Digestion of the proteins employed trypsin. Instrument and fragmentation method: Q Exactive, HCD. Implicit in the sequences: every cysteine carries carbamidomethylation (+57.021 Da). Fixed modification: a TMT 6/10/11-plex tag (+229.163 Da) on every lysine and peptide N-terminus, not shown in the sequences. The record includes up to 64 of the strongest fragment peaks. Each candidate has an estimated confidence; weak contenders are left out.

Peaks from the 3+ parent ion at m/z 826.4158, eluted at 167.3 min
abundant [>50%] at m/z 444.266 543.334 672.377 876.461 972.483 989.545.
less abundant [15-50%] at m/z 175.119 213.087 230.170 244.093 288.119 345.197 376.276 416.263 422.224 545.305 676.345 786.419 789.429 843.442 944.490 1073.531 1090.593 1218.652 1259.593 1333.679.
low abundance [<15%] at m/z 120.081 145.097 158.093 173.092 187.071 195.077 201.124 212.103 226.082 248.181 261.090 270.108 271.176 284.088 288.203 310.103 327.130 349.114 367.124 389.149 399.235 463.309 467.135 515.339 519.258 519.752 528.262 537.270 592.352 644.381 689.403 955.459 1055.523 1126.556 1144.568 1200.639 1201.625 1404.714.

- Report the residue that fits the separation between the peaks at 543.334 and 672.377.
  They sit 129.043 apart, and that matches glutamate (E) (residue mass 129.043).

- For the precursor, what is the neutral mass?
  That works out to 2476.226 Da: (m/z − 1.00728) × 3.

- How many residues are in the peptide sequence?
  Length: 20 residues.

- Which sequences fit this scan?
  DVVENGETADQTLSLMEQLR
Reliability: almost certain, 99%

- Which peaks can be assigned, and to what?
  {"175.119": "y1", "288.203": "y2", "416.263": "y3", "545.305": "y4", "676.345": "y5", "789.429": "y6", "876.461": "y7", "989.545": "y8", "1090.593": "y9", "1218.652": "y10", "1333.679": "y11", "1404.714": "y12", "345.197": "b1", "444.266": "b2", "543.334": "b3", "672.377": "b4", "786.419": "b5", "843.442": "b6", "972.483": "b7", "1073.531": "b8", "1144.568": "b9", "1259.593": "b10", "158.093": "y1-17", "271.176": "y2-17", "399.235": "y3-17", "1200.639": "y10-18", "1201.625": "y10-17", "955.459": "b7-17", "1055.523": "b8-18", "1126.556": "b9-18", "515.339": "a3", "644.381": "a4", "944.490": "a7", "145.097": "int(TA-28)", "173.092": "int(TA)", "187.071": "int(GE)", "201.124": "int(LS)", "226.082": "int(EN-18)", "244.093": "int(EN)", "261.090": "int(ME)", "270.108": "int(GET-18)", "288.119": "int(GET)", "389.149": "int(MEQ)", "230.170": "tag ion"}

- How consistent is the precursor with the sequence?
  Expected m/z 826.4179; deviation -2.5 ppm.

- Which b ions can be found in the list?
  b1, b2, b3, b4, b5, b6, b7, b8, b9 and b10.

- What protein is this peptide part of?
  Glutamine--tRNA ligase (QARS1, P47897), residues 206 to 225.

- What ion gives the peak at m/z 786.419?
  The peak at m/z 786.419 is b5: the first 5 residues (DVVEN), charge 1+.